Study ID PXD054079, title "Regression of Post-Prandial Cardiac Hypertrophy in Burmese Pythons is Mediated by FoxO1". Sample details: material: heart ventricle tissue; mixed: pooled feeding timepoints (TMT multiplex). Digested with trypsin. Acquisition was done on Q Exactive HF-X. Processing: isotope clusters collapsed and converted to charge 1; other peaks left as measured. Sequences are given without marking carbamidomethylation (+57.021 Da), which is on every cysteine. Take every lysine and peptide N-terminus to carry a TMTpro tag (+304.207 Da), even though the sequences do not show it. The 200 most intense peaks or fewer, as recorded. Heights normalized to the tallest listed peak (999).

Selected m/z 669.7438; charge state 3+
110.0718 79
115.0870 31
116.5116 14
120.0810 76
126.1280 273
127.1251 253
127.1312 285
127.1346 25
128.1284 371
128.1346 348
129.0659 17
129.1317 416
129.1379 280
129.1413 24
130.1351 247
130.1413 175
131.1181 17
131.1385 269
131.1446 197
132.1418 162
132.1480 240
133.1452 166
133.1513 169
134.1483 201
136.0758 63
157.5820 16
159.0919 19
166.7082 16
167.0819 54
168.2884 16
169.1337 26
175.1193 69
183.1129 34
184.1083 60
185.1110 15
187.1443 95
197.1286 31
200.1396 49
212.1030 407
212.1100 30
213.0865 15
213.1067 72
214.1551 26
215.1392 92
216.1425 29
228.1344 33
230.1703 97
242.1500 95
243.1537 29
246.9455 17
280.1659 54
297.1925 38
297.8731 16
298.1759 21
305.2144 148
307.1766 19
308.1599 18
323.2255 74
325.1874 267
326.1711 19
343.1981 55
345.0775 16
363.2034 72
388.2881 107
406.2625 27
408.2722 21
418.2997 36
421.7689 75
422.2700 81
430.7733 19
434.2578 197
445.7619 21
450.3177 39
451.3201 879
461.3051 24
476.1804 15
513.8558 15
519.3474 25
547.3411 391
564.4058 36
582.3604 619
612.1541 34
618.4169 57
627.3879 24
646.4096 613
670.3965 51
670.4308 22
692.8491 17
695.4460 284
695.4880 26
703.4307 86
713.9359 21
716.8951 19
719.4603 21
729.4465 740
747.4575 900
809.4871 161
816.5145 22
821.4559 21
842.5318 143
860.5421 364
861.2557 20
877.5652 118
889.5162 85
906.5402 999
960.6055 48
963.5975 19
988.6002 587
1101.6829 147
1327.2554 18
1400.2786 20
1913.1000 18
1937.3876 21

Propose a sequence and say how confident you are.
ELVTLQLPNLMK
Reliability: high, 99%

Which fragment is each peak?
451.3201: y_1 | 582.3604: y_2 | 695.4460: y_3 | 809.4871: y_4 | 906.5402: y_5 | 434.2578: b_1 | 547.3411: b_2 | 646.4096: b_3 | 747.4575: b_4 | 860.5421: b_5 | 988.6002: b_6 | 1101.6829: b_7 | 889.5162: y_5-NH3 | 729.4465: b_4-H2O | 842.5318: b_5-H2O | 406.2625: a_1 | 519.3474: a_2 | 618.4169: a_3 | 719.4603: a_4 | 960.6055: a_6 | 184.1083: int(PN-CO) | 187.1443: int(TL-CO) | 197.1286: int(TL-H2O) | 200.1396: int(NL-CO) | 212.1030: int(PN) | 214.1551: int(LQ-CO) | 215.1392: int(TL) | 228.1344: int(NL) | 242.1500: int(LQ) | 325.1874: int(LPN) | 343.1981: int(TLQ) | 305.2144: whole tag | 126.1280: reporter ion | 127.1251: reporter ion | 127.1312: reporter ion | 127.1346: reporter ion | 128.1284: reporter ion | 128.1346: reporter ion | 129.1317: reporter ion | 129.1379: reporter ion | 129.1413: reporter ion | 130.1351: reporter ion | 130.1413: reporter ion | 131.1385: reporter ion | 131.1446: reporter ion | 132.1418: reporter ion | 132.1480: reporter ion | 133.1452: reporter ion | 133.1513: reporter ion | 134.1483: reporter ion | 185.1110: int(PN-CO) isotope | 213.1067: int(PN) isotope | 216.1425: int(TL) isotope | 243.1537: int(LQ) isotope

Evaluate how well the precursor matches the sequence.
From the calculated m/z, 669.7438, an error of 0.0 ppm follows.

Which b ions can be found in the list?
b1, b2, b3, b4, b5, b6 and b7.

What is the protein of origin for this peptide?
Protein S100-A13 (S100A13, A0A9F3W021), residues 40 to 51.